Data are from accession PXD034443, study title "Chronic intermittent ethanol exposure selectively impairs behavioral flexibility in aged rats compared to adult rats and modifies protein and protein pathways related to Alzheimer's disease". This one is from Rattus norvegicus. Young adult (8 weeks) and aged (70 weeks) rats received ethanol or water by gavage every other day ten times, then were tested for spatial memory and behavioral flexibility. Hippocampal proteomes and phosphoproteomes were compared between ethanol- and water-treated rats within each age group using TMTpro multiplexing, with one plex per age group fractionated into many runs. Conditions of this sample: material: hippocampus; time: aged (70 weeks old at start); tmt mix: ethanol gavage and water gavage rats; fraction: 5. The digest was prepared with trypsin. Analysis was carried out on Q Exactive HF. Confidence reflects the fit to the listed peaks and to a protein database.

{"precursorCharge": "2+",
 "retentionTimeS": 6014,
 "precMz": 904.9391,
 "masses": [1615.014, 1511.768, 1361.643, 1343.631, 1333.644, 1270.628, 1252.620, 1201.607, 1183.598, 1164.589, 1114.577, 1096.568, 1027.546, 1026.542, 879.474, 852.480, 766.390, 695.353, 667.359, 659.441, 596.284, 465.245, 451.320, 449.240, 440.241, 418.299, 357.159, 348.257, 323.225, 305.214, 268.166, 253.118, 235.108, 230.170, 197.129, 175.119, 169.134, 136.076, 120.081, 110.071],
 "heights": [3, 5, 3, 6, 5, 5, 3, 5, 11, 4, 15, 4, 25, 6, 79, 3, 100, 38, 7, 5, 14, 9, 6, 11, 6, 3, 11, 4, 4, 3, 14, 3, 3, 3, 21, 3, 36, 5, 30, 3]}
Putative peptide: [+304.2071]-C[+57.0215]MVALFSSC[+57.0215]PVAY
ID confidence: confident, 99%
PTMs: a TMTpro tag on the N-terminus, carbamidomethylation on C1 and carbamidomethylation on C9; Share of listed intensity explained: 74%; Cleavages seen: 8 of 12; Protein match: ubiquitinyl hydrolase 1 (Usp9x, A0A0G2K2C7); Protein's organism: Rattus norvegicus; Neutral mass: 1807.864 Da
Matched peaks: 120.08 F immonium; 136.08 Y immonium; 169.13 int(PV-CO); 197.13 int(PV); 235.11 y2-H2O; 253.12 y2; 268.17 int(PVA); 305.21 tag ion; 357.16 int(C[+57.0215]PV); 449.24 y4; 465.25 b1; 596.28 b2; 667.36 a3; 695.35 b3; 766.39 b4; 879.47 b5; 1026.54 b6